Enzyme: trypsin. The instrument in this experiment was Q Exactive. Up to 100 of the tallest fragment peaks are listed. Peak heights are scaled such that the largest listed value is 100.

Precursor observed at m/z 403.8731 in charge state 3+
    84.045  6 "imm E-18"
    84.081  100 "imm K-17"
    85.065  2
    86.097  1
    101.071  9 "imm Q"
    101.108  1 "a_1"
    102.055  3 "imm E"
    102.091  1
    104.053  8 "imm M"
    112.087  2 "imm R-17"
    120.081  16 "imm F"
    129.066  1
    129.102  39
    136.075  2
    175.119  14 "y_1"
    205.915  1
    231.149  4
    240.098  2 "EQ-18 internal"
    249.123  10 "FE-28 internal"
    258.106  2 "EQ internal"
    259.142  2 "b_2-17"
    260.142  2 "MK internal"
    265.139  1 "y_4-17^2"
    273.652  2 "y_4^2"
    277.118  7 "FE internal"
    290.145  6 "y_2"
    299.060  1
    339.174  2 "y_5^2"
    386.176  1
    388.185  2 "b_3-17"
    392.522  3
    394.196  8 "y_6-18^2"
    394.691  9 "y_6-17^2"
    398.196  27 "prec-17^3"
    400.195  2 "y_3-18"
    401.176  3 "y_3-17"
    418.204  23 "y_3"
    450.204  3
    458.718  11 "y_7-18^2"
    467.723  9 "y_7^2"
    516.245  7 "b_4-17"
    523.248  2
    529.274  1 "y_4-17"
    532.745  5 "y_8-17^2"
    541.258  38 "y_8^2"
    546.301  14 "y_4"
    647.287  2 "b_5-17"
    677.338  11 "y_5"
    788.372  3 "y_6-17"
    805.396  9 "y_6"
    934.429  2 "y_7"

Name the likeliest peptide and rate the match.
KFEQMKQDR
Assignment confidence: very high, 99%
Next best: none